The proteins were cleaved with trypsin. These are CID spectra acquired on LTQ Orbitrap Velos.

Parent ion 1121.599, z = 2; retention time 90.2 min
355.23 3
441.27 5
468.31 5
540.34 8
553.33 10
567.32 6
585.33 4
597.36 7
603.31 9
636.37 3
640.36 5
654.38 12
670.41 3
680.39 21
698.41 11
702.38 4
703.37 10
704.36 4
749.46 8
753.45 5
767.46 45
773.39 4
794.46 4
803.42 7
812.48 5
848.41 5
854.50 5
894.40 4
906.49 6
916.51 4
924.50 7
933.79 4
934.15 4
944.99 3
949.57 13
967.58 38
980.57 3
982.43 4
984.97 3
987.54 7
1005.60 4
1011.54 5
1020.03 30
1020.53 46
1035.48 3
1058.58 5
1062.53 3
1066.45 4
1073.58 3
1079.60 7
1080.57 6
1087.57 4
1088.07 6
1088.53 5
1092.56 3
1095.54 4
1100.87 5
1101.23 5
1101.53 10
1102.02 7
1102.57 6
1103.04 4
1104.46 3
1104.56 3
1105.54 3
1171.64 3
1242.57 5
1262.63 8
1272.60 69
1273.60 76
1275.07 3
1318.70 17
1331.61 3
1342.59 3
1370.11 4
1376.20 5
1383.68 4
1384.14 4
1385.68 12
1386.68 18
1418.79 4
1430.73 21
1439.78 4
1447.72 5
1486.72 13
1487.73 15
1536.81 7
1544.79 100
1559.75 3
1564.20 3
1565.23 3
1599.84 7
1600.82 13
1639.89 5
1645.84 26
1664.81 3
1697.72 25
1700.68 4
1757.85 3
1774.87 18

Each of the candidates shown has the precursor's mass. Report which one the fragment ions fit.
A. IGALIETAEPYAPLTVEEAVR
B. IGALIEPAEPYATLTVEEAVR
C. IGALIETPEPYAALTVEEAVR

C
Matches among the b and y ions: 13 for A, 11 for B and 18 for C.

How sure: firm
Identified fragments: b4+ = 355.23; b5+ = 468.31; b6+ = 597.36; y5+ = 603.31; b7-H2O+ = 680.39; b7+ = 698.41; y6+ = 702.38; y7+ = 803.42; b9-H2O+ = 906.49; y8+ = 916.51; b9+ = 924.50; y9+ = 987.54; y10+ = 1058.58; y12+ = 1318.70; y13-NH3+ = 1430.73; b14+ = 1439.78; y13+ = 1447.72; y14+ = 1544.79; b16+ = 1639.89; y15+ = 1645.84; y16-NH3+ = 1757.85; y16+ = 1774.87